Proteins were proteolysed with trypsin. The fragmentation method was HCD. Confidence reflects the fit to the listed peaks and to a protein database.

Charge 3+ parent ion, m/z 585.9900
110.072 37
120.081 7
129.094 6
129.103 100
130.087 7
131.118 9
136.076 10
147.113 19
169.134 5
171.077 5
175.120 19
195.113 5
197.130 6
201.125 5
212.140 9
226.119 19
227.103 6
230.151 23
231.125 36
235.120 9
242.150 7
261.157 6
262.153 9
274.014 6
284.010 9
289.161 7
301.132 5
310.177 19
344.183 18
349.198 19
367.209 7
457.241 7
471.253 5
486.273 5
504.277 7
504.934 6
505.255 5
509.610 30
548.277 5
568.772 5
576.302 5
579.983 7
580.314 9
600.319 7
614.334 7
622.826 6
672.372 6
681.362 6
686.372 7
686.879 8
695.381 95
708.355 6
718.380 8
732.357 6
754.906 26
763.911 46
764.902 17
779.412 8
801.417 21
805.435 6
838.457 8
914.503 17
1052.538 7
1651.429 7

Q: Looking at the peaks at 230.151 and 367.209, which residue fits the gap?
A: Spacing 137.058 -> histidine (H), residue mass 137.059.

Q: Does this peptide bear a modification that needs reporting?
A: The answer is no.

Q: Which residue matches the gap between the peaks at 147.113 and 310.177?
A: Between the peaks lies a gap of 163.064, matching tyrosine (Y), for which the residue mass is 163.063.

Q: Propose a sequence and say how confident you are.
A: TKHPQLHIESKFYK - almost certain

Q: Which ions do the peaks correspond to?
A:
| m/z | ion |
|---|---|
| 110.072 | imm. H |
| 120.081 | imm. F |
| 129.103 | y1-H2O |
| 130.087 | y1-NH3 |
| 136.076 | imm. Y |
| 147.113 | y1 |
| 212.140 | b2-H2O |
| 226.119 | internal PQ |
| 230.151 | b2 |
| 235.120 | internal HP |
| 242.150 | internal QL |
| 310.177 | y2 |
| 349.198 | b3-H2O |
| 367.209 | b3 |
| 457.241 | y3 |
| 509.610 | y12³⁺ |
| 579.983 | p-H2O³⁺ |
| 580.314 | p-NH3³⁺ |
| 672.372 | y5 |
| 686.372 | y11-H2O²⁺ |
| 686.879 | y11-H2O²⁺ iso1 |
| 695.381 | y11²⁺ |
| 754.906 | y12-H2O²⁺ |
| 763.911 | y12²⁺ |
| 801.417 | y6 |
| 805.435 | b13²⁺ |
| 914.503 | y7 |